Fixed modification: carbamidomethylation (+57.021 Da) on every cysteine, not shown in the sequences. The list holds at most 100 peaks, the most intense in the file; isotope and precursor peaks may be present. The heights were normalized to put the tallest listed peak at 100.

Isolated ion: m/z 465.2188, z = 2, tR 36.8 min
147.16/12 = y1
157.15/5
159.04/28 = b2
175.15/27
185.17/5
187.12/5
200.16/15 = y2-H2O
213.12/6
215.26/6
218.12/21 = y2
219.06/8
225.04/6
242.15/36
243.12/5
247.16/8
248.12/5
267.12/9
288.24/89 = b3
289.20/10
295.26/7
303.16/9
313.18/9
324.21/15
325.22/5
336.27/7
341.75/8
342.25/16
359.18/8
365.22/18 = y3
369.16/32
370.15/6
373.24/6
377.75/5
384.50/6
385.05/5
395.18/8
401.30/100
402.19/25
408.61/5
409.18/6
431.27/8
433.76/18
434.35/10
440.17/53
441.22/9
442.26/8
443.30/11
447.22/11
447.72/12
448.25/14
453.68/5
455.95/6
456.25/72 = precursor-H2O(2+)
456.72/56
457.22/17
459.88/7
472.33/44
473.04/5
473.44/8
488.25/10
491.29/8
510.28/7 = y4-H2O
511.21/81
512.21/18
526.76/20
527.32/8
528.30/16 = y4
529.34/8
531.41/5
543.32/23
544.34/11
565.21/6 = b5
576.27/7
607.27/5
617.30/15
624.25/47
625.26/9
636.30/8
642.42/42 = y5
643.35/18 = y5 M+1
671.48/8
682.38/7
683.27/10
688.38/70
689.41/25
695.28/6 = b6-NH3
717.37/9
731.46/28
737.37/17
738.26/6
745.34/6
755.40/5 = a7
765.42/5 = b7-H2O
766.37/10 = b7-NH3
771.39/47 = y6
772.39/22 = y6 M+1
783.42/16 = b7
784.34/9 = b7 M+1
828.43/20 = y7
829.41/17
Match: TGENYFAK
Estimated confidence: almost certain, 99%
Modified residues: none
Theoretical neutral mass: 928.4290 Da
Mass error: -6.4 ppm
Cleavages seen: 7 of 7
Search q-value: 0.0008
Protein: Uncharacterized protein (AB1Y20_015152, A0AB34JX04)
Species: Prymnesium parvum
Precursor neutral mass: 928.423 Da
Order taken from the database: none

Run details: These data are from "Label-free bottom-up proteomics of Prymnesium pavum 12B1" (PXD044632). The biological source of the sample is Prymnesium parvum. The protease here was trypsin. Instrument: Orbitrap Fusion, CID. Fragments were measured at unit resolution, so match them within 0.5 m/z.